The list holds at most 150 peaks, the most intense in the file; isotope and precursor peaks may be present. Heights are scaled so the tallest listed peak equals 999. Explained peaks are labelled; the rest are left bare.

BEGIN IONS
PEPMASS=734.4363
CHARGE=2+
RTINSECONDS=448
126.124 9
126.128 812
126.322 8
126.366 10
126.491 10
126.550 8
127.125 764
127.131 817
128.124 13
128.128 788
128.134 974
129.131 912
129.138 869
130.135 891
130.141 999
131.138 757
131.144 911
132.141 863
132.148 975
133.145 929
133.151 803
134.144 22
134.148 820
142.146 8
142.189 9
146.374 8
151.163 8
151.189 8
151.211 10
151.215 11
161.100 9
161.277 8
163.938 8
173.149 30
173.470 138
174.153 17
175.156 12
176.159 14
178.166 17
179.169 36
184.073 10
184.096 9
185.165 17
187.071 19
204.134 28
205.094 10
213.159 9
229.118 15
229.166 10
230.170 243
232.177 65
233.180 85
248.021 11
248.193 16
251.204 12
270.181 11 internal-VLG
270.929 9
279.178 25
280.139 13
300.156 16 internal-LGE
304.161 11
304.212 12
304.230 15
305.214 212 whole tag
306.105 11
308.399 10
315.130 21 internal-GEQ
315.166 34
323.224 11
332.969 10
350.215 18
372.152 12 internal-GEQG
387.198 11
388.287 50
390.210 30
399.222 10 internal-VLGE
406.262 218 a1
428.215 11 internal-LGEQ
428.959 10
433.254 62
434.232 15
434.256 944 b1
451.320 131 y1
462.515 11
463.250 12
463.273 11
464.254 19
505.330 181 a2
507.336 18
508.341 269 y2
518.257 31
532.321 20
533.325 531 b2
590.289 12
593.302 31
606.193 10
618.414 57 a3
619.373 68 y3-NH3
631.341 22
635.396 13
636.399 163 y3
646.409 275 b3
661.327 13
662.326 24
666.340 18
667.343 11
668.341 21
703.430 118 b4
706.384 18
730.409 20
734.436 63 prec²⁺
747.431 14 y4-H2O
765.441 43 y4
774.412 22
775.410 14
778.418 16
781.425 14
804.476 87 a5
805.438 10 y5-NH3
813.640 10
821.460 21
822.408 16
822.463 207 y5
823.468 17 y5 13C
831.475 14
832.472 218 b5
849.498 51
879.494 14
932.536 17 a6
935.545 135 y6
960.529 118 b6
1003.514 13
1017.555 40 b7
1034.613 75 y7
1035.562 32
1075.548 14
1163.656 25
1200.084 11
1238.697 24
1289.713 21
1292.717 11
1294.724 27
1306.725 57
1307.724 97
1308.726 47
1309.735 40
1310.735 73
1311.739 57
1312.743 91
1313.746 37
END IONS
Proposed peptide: (+304.21)-EVLGEQGK(+304.21), 99%
Modifications: an iTRAQ 8-plex tag on the N-terminus and an iTRAQ 8-plex tag on K8
Calculated monoisotopic mass: 1466.8554 Da
Error: +1.8 ppm
Intensity explained: 21%
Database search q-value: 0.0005
Source protein: Pyruvate kinase 1 (CDC19, P00549)
Location: 226-233
Residues the ladder does not order: none

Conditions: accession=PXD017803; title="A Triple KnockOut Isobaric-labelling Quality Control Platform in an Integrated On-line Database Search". Organism of origin: Saccharomyces cerevisiae. Protein digestion was performed with trypsin. Fragmentation mode: HCD.